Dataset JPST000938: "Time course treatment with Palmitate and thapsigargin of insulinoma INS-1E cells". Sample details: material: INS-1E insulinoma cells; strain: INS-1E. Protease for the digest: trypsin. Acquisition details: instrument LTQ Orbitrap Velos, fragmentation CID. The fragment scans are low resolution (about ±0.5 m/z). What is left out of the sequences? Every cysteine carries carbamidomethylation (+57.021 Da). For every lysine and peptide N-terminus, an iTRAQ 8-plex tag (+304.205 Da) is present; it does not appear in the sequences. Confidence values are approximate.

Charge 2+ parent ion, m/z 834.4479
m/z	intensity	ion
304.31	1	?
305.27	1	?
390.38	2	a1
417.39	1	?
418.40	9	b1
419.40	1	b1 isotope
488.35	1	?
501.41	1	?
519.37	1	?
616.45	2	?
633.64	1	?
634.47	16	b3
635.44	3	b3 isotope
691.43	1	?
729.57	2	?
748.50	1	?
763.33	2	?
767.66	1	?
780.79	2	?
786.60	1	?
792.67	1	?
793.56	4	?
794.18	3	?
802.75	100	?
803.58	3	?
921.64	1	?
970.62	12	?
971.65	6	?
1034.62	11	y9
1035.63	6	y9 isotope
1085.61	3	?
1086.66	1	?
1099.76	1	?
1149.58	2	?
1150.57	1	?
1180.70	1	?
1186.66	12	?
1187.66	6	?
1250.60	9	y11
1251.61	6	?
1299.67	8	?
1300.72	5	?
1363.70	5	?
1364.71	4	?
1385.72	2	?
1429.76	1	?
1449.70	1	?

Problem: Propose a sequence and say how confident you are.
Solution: ITDGTM[Oxidation]LQAIER
Posterior probability: 99%
Lower-ranked matches: none

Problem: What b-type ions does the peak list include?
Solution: b1 and b3.